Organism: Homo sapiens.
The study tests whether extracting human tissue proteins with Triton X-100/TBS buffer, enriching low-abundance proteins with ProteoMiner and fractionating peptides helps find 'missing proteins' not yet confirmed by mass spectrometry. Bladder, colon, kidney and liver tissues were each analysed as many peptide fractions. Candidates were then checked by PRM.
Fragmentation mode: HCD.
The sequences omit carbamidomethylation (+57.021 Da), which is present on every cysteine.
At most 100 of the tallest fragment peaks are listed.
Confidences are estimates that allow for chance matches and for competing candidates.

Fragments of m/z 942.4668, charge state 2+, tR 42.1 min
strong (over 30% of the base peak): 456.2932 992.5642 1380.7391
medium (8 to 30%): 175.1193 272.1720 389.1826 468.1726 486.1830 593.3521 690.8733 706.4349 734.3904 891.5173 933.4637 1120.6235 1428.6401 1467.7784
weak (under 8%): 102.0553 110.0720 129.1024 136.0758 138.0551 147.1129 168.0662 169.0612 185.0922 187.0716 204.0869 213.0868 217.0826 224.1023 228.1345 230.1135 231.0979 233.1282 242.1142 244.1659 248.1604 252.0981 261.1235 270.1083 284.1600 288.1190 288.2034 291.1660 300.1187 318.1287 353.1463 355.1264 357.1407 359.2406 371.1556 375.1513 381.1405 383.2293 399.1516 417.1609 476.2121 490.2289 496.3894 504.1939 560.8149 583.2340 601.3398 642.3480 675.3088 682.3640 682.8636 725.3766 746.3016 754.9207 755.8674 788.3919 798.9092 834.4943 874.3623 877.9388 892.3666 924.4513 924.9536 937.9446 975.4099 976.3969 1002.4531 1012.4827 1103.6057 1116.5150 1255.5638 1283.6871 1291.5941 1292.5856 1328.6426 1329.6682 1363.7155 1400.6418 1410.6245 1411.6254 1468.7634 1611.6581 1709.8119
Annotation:
- a(1), 102.0553
- H immonium, 110.0720
- Y immonium, 136.0758
- b(2)-18, 169.0612
- y(1), 175.1193
- internal SP, 185.0922
- b(2), 187.0716
- internal TE-18, 213.0868
- internal ES, 217.0826
- internal QT, 230.1135
- internal TE, 231.0979
- internal PY-28, 233.1282
- internal PY, 261.1235
- b(3)-18, 270.1083
- b(3), 288.1190
- y(2), 288.2034
- internal TES-18, 300.1187
- internal TES, 318.1287
- y(3), 359.2406
- internal GTES, 375.1513
- internal PYQ, 389.1826
- b(4)-18, 399.1516
- b(4), 417.1609
- y(4), 456.2932
- internal SPYQ, 476.2121
- b(5)-18, 486.1830
- internal PYQT, 490.2289
- b(5), 504.1939
- y(10)^2, 560.8149
- b(6)-18, 583.2340
- y(5), 593.3521
- y(11)^2, 642.3480
- internal PYQTGQ, 675.3088
- y(12)-17^2, 682.3640
- y(12)-17^2 iso1, 682.8636
- y(12)^2, 690.8733
- y(6), 706.4349
- y(13)^2, 734.3904
- b(7)-18, 746.3016
- y(14)^2, 798.9092
- y(7), 834.4943
- b(8)-18, 874.3623
- y(16)^2, 877.9388
- y(8), 891.5173
- b(8), 892.3666
- parent-18^2, 933.4637
- b(9)-18, 975.4099
- b(9)-17, 976.3969
- y(9), 992.5642
- y(10)-17, 1103.6057
- y(10), 1120.6235
- y(11), 1283.6871
- y(12)-17, 1363.7155
- y(12), 1380.7391
- a(13), 1400.6418
- b(13)-18, 1410.6245
- b(13)-17, 1411.6254
- b(13), 1428.6401
- y(13), 1467.7784
- b(16), 1709.8119
Leading candidate: EGTESPYQTGQLHPAIR [0.99]
Molecular formula: C81H126N24O28
Calculated mass: 1882.9173 Da
Error: +0.9 ppm
Backbone bonds with an ion: 16 of 16
Observed mass: 1882.919 Da
Residues whose order the peaks leave open: none